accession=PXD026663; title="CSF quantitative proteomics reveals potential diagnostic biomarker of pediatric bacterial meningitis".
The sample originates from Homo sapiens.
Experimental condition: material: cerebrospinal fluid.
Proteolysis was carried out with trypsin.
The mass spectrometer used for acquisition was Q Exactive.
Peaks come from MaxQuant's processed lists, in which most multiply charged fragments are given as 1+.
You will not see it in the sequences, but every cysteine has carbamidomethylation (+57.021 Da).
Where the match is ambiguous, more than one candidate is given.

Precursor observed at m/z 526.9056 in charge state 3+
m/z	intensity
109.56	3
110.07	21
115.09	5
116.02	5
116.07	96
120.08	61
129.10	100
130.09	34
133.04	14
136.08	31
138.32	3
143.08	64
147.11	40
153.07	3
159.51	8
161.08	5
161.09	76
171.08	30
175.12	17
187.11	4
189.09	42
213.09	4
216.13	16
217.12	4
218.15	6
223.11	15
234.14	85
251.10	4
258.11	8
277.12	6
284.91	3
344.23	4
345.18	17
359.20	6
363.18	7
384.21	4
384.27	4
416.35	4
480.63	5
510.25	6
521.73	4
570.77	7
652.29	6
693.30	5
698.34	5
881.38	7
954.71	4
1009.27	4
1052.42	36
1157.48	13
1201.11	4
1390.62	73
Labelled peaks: Imm-F at 120.08, y1-H2O at 129.10, y1-NH3 at 130.09, Imm-Y at 136.08, y1 at 147.11, a2 at 161.09, b2-H2O at 171.08, b2 at 189.09, y2-H2O at 216.13, y2-NH3 at 217.12, SY-CO internal at 223.11, y2 at 234.14, SY internal at 251.10, b3-H2O at 258.11, FE internal at 277.12, y3-H2O at 345.18, y3 at 363.18, y4 at 510.25, y10++ at 570.77, y11++ at 652.29, y6 at 698.34, b8 at 881.38, b10-NH3 at 1052.42, y12 at 1390.62
Rank 1: STSYNRGDSTFESK
Confidence: firm
Formula: C65H99N19O27 | Theoretical neutral mass: 1577.6958 Da | Error: -0.5 ppm | Matched intensity: 69% | Bonds covered: 8 of 13 | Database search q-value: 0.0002 | Neutral mass: 1577.695 Da | Termini: one end was not made by the enzyme | Order taken from the database: S1-T2, N5-D8, S9-T10